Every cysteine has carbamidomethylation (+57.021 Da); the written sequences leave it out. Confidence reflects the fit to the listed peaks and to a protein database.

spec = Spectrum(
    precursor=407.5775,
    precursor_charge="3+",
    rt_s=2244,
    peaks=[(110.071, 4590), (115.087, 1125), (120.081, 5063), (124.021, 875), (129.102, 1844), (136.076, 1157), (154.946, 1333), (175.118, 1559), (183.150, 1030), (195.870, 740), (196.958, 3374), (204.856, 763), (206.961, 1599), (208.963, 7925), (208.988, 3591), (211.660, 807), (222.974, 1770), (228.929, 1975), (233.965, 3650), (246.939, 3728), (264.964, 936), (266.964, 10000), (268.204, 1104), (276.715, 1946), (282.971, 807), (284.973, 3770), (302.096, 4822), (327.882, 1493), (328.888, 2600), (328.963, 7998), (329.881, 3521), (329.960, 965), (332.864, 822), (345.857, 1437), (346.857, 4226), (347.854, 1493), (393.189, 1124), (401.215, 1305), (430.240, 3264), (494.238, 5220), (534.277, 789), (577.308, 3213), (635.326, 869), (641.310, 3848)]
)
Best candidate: KKPIIFTM(ox)AR - weak, 50%; KKPILFTM(ox)AR - weak, 50%
Precursor neutral mass: 1219.711 Da
Peak labels (first sequence):
120.081 → Imm-F
129.102 → b2++
175.118 → y1
393.189 → y3
430.240 → y4-CH4SO
494.238 → y4
577.308 → y5-CH4SO
641.310 → y5

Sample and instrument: This one is from Arabidopsis thaliana. Atlas of the proteome and phosphoproteome of 30 tissues of Arabidopsis thaliana Col-0, with protein complex profiling by size-exclusion chromatography in leaf, flower and root, and a seed protein chase experiment with cycloheximide or MG132 over 8 to 24 h. Each sample was deeply fractionated offline, so runs are fractions of samples. Sample conditions: strain: Columbia-0; genotype: wild type. Enzyme used for proteolysis: trypsin. Tandem mass spectra were obtained on Q Exactive HF by means of HCD fragmentation.